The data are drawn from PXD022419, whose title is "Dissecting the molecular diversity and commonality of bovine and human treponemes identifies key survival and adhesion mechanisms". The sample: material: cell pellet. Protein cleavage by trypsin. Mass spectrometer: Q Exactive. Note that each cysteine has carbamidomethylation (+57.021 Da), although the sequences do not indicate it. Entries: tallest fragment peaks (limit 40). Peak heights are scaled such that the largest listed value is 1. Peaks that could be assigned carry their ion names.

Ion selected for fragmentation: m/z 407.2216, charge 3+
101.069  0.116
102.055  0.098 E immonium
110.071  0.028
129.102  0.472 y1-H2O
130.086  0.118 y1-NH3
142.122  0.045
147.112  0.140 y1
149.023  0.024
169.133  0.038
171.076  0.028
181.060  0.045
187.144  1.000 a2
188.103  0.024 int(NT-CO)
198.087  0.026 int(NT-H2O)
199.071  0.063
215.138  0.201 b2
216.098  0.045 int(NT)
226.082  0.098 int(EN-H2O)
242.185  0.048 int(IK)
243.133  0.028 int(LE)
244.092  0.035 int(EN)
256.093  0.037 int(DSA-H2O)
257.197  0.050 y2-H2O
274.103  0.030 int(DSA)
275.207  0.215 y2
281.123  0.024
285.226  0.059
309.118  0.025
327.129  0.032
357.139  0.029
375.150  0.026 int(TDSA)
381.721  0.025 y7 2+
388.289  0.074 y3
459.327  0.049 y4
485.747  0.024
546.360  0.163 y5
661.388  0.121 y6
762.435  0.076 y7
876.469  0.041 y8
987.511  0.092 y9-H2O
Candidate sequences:
1. TLENTDSAIKK, probability 99%
Theoretical neutral mass: 1218.6456 Da; Matched intensity: 85%; Cleavages seen: 9 of 10; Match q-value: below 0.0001; Neutral mass: 1218.643 Da